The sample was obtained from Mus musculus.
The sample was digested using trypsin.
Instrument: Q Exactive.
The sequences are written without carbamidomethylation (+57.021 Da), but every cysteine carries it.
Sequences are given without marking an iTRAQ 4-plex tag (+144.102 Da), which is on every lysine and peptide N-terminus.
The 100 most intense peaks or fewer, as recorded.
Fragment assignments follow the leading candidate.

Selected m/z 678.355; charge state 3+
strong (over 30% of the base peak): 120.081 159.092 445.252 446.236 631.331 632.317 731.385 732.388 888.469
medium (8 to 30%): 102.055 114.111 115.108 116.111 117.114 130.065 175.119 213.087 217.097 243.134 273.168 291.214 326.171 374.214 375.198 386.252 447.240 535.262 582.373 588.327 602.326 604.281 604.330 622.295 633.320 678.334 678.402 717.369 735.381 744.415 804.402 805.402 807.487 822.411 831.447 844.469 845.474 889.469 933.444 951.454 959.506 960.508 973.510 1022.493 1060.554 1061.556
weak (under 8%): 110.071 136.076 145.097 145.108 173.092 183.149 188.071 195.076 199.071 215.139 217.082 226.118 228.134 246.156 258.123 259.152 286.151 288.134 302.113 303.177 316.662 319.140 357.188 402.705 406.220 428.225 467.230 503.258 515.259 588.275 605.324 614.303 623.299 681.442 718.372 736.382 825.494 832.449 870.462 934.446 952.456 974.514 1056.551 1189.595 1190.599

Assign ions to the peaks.
731.385: b5, 632.317: b4, 888.469: y8, 631.331: y5, 446.236: b3, 159.092: immonium W, 732.388: b5 13C, 445.252: y4, 844.469: b6, 889.469: y8 13C, 175.119: y1, 633.320: b4 13C, 959.506: y9, 1060.554: y10, 116.111: tag reporter, 117.114: tag reporter, 744.415: y6, 831.447: y7, 114.111: tag reporter, 115.108: tag reporter, 374.214: y3, 102.055: immonium E, 960.508: y9 13C, 973.510: b7, 1061.556: y10 13C, 845.474: b6 13C, 243.134: LE internal, 375.198: b2, 447.240: b3 13C, 286.151: y2-NH3, 1189.595: y11, 357.188: b2-H2O, 145.108: intact tag, 832.449: y7 13C, 173.092: TA internal, 303.177: y2, 614.303: b4-H2O, 215.139: LE-CO internal, 145.097: TA-CO internal, 1190.599: y11 13C, 974.514: b7 13C, 428.225: b3-H2O, 1056.551: b8-H2O, 258.123: AW internal, 246.156: b1, 870.462: y8-H2O

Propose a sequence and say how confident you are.
TEAWVLETAGSLWAAQR
How sure: high
Other possibilities: none close

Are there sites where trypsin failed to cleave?
No missed cleavages.

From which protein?
Secernin-2 (Scrn2, Q8VCA8), residues 167 to 183.